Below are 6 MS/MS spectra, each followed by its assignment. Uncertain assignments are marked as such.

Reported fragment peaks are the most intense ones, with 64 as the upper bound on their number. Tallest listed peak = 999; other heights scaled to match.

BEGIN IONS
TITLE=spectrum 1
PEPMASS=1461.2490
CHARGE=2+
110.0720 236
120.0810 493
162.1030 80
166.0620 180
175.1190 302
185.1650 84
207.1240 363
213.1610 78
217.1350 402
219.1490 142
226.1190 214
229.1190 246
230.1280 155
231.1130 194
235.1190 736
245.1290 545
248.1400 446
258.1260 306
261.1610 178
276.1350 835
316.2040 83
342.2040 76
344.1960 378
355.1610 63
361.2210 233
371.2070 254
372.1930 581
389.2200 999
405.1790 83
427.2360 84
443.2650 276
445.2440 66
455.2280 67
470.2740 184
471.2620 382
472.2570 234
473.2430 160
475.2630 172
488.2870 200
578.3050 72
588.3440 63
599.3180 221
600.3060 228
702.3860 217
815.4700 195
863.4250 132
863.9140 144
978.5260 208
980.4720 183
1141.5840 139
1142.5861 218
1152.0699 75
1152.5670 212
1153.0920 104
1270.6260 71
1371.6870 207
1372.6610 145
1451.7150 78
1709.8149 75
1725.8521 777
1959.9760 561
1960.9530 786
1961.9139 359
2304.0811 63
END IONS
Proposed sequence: QFLVEPFVPHPQETEYYININSVR selected as M+2
Posterior probability: 99%
Bonds covered: 16 of 23
Precursor neutral mass: 2920.483 Da (M+2 peak)
What each peak is:
- Imm-H, 110.0720
- Imm-F, 120.0810
- y1, 175.1190
- int LV-CO, 185.1650
- int PH-CO, 207.1240
- int LV, 213.1610
- int PF-CO, 217.1350
- int PQ, 226.1190
- int VE, 229.1190
- int PH, 235.1190
- int PF, 245.1290
- a2, 248.1400
- b2-H2O, 258.1260
- int FL, 261.1610
- b2, 276.1350
- int LVE, 342.2040
- y3-NH3, 344.1960
- int PQE, 355.1610
- y3, 361.2210
- b3-H2O, 371.2070
- b3-NH3, 372.1930
- b3, 389.2200
- b4-H2O, 470.2740
- b4-NH3, 471.2620
- y4, 475.2630
- b4, 488.2870
- int PFVPH, 578.3050
- y5, 588.3440
- b5-H2O, 599.3180
- b5-NH3, 600.3060
- y6, 702.3860
- y7, 815.4700
- y14++, 863.4250
- y8, 978.5260
- y16++, 980.4720
- y9, 1141.5840
- y9 isotope, 1142.5861
- y19++, 1152.0699
- y19++ isotope, 1152.5670
- y10, 1270.6260
- y11, 1371.6870
- prec-NH3++, 1451.7150
- y14, 1725.8521
- y16, 1959.9760

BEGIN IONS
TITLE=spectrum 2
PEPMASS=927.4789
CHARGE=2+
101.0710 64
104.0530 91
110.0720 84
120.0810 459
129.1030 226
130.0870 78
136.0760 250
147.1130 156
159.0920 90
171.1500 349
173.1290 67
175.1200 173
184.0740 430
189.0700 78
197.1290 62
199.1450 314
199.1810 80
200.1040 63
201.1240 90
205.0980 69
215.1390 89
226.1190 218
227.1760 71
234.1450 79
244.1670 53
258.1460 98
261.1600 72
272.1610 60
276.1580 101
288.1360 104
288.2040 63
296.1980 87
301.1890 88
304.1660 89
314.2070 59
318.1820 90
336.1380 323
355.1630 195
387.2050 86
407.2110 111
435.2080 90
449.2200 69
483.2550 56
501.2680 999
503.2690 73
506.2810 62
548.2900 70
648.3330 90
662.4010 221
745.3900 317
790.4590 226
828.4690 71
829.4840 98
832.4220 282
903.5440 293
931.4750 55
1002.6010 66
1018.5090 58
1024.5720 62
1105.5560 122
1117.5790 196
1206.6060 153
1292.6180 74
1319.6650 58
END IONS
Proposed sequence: VVMGFLTSSVSPFPQEK selected as M+1
Posterior probability: 99%
Bonds covered: 11 of 16
Precursor neutral mass: 1852.943 Da (M+1 peak)
What each peak is:
- Imm-Q, 101.0710
- Imm-M, 104.0530
- Imm-F, 120.0810
- y1-H2O, 129.1030
- y1-NH3, 130.0870
- y1, 147.1130
- a2, 171.1500
- int MG, 189.0700
- int LT-H2O, 197.1290
- b2, 199.1450
- int GF, 205.0980
- int LT, 215.1390
- int PQ, 226.1190
- y2-H2O, 258.1460
- int FL, 261.1600
- y2, 276.1580
- int VMG, 288.1360
- int GFL, 318.1820
- int MGF, 336.1380
- int PQE, 355.1630
- b4, 387.2050
- int VMGF, 435.2080
- int MGFL, 449.2200
- y4-H2O, 483.2550
- y4, 501.2680
- y5, 648.3330
- y6, 745.3900
- y7, 832.4220
- y9, 1018.5090
- y10, 1105.5560
- y11, 1206.6060

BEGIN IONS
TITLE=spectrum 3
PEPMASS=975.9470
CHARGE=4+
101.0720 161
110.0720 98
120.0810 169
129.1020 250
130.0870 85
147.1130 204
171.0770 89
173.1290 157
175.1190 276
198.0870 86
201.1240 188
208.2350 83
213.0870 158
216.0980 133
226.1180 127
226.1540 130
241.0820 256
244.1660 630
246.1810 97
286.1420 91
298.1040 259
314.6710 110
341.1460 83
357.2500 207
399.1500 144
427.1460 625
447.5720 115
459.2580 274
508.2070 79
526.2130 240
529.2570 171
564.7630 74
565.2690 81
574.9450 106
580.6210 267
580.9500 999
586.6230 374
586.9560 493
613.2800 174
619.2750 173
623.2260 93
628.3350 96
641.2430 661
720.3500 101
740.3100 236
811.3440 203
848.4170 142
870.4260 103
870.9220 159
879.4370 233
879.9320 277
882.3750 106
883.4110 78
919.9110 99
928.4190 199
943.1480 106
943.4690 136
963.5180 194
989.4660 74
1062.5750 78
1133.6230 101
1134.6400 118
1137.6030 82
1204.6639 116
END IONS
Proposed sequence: unidentified
Precursor neutral mass: 3899.759 Da

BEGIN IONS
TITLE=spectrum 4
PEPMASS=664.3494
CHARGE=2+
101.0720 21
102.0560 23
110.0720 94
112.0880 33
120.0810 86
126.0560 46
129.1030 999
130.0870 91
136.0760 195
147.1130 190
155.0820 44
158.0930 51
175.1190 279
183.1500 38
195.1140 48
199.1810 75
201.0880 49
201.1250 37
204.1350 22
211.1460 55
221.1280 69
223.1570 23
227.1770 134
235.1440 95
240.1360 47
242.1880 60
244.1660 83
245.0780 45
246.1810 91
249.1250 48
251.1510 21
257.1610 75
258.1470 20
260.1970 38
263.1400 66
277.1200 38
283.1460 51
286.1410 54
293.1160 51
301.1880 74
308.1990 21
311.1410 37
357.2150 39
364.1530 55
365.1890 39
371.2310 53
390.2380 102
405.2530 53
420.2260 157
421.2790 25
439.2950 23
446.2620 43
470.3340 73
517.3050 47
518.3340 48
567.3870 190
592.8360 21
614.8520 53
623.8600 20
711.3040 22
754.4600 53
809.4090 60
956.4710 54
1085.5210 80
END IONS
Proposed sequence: IKEFYEAAEVK selected as M+1
Posterior probability: 99%
Bonds covered: 7 of 10
Precursor neutral mass: 1326.684 Da (M+1 peak)
What each peak is:
- Imm-E, 102.0560
- Imm-F, 120.0810
- y1-H2O, 129.1030
- y1-NH3, 130.0870
- Imm-Y, 136.0760
- y1, 147.1130
- b2, 242.1880
- y2, 246.1810
- y3-H2O, 357.2150
- int YEA, 364.1530
- b3, 371.2310
- y4, 446.2620
- y5, 517.3050
- y7, 809.4090
- y8, 956.4710
- y9, 1085.5210

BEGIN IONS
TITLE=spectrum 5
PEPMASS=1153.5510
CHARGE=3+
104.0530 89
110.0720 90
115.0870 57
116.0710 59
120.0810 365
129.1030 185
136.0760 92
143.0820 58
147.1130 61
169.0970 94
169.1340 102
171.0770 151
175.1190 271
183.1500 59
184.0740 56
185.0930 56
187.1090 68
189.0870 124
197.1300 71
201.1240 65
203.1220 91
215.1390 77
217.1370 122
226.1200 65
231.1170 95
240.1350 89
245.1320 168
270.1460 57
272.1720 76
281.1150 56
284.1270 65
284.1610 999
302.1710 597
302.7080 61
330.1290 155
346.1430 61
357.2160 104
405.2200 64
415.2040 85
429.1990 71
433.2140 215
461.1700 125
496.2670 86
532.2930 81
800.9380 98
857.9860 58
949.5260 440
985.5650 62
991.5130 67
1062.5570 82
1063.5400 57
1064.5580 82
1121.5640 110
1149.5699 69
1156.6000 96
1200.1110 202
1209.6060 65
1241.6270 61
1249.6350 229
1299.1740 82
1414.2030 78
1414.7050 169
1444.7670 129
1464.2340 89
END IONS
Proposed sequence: STLMVDDVVSANC(+57.02)S(+79.97)PSLRPVVSPAMSGISMLR selected as M+2
Posterior probability: 80%
Next best: STLMVDDVVS(+79.97)ANC(+57.02)SPSLRPVVSPAMSGISMLR selected as M+2 5%
Precursor neutral mass: 3457.631 Da (M+2 peak)
What each peak is (best match):
- Imm-M, 104.0530
- int PA, 169.0970
- int PV-CO, 169.1340
- b2-H2O, 171.0770
- y1, 175.1190
- int PS, 185.0930
- int VS, 187.1090
- b2, 189.0870
- int PV, 197.1300
- int SL, 201.1240
- int MV-CO, 203.1220
- int TL, 215.1390
- int MV, 231.1170
- y4-NH3++, 245.1320
- b3-H2O, 284.1610
- b3, 302.1710
- int VDD, 330.1290
- int MVD, 346.1430
- int VVSA, 357.2160
- a4, 405.2200
- b4-H2O, 415.2040
- int VDDV, 429.1990
- b4, 433.2140
- int MVDD, 461.1700
- y15++, 800.9380
- y18++, 949.5260
- y11, 1149.5699
- y22-H3PO4++, 1156.6000
- y23-H3PO4++, 1200.1110
- y24-H3PO4++, 1249.6350
- y25-H3PO4++, 1299.1740
- y27-H3PO4++, 1414.2030
- y27-H3PO4++ isotope, 1414.7050
- y14, 1444.7670

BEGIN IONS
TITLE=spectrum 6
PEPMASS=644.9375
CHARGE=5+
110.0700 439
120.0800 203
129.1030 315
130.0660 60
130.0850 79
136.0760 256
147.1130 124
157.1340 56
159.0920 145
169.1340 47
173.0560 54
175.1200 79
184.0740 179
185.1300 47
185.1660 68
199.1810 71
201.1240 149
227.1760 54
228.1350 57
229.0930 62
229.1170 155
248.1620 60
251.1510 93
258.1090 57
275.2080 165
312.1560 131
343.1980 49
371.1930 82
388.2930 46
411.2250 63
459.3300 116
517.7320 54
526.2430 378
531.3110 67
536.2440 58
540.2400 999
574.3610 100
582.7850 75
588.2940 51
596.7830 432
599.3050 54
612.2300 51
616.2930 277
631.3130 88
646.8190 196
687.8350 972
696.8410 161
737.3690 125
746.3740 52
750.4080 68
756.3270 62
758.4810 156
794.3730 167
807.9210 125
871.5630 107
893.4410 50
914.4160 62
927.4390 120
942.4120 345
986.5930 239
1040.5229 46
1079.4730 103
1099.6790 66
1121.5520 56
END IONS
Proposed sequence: RYESYGWHIVTVLDGDNNLDLIADAIKK selected as M+2
Posterior probability: 99%
Bonds covered: 18 of 27
Precursor neutral mass: 3219.651 Da (M+2 peak)
What each peak is:
- Imm-H, 110.0700
- y1-H2O, 129.1030
- y1-NH3, 130.0850
- Imm-Y, 136.0760
- y1, 147.1130
- int IA-CO, 157.1340
- Imm-W, 159.0920
- int DG, 173.0560
- int IA, 185.1300
- int LI-CO, 199.1810
- int VT, 201.1240
- int LI, 227.1760
- int NL, 228.1350
- int NN, 229.0930
- int LD, 229.1170
- int HI, 251.1510
- int ADA, 258.1090
- y2, 275.2080
- int IADA, 371.1930
- y3, 388.2930
- y4, 459.3300
- b4, 536.2440
- b8++, 540.2400
- y5, 574.3610
- b9++, 596.7830
- b11-H2O++, 687.8350
- b11++, 696.8410
- b12-H2O++, 737.3690
- b12++, 746.3740
- y14++, 750.4080
- b6, 756.3270
- y7, 758.4810
- y15++, 807.9210
- y8, 871.5630
- a7, 914.4160
- b7, 942.4120
- y9, 986.5930
- b8, 1079.4730
- y10, 1099.6790

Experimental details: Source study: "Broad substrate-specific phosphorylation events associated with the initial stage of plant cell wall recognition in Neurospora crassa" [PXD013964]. Sample source (organism): Neurospora crassa. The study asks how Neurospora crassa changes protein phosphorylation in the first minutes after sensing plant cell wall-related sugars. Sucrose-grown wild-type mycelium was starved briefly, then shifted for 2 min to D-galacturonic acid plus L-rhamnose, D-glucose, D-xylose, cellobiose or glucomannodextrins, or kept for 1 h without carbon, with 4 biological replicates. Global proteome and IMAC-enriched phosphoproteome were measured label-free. The protease here was trypsin. What were the spectra measured on? Q Exactive.